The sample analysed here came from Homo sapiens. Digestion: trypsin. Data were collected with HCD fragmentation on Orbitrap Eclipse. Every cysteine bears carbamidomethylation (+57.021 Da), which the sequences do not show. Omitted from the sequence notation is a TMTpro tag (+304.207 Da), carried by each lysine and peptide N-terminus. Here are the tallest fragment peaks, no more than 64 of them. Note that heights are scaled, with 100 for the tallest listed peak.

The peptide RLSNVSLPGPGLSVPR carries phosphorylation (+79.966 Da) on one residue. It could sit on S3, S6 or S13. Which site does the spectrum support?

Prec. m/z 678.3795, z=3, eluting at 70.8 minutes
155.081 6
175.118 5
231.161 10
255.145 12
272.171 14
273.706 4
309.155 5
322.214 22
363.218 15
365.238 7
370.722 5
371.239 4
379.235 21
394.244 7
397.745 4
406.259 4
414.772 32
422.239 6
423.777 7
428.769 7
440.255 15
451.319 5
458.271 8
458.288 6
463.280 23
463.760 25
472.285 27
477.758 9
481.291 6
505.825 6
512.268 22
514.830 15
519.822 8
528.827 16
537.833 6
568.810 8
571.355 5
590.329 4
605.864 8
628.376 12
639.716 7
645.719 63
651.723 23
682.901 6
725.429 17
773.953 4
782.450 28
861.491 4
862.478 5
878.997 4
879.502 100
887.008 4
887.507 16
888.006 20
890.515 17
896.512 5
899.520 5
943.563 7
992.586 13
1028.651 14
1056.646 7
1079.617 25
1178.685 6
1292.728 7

Judged by b5++ at 477.758, y11 at 1079.617 and y13 at 1292.728, the fit is to S3 and not to S6. Ion(s) y8 at 782.450, y9 at 879.502 and y11 at 1079.617: match for S3, no match for S13. With the modification at S3, the peptide reads RLS(ph)NVSLPGPGLSVPR.

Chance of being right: 99%
Explained peaks: y1 = 175.118, y2 = 272.171, y3 = 371.239, y4 = 458.271, y5 = 571.355, y6 = 628.376, y7 = 725.429, y7++ = 363.218, y8 = 782.450, y9 = 879.502, y9++ = 440.255, y10 = 992.586, y11 = 1079.617, y12 = 1178.685, y13 = 1292.728, b1++ = 231.161, b5++ = 477.758, y2-NH3 = 255.145, y9-H2O = 861.491, y9-NH3 = 862.478, b3-H3PO4++ = 322.214, b4-H3PO4++ = 379.235, b5-H3PO4++ = 428.769, b6-H3PO4 = 943.563, b6-H3PO4++ = 472.285, b6-H2O++ = 512.268, b7-H3PO4 = 1056.646, b7-H3PO4++ = 528.827, b7-H2O++ = 568.810, b9-H3PO4++ = 605.864, b11-H3PO4++ = 682.901, precursor-H3PO4+++ = 645.719, int PG = 155.081, int PGPG = 309.155, int PGPGL = 422.239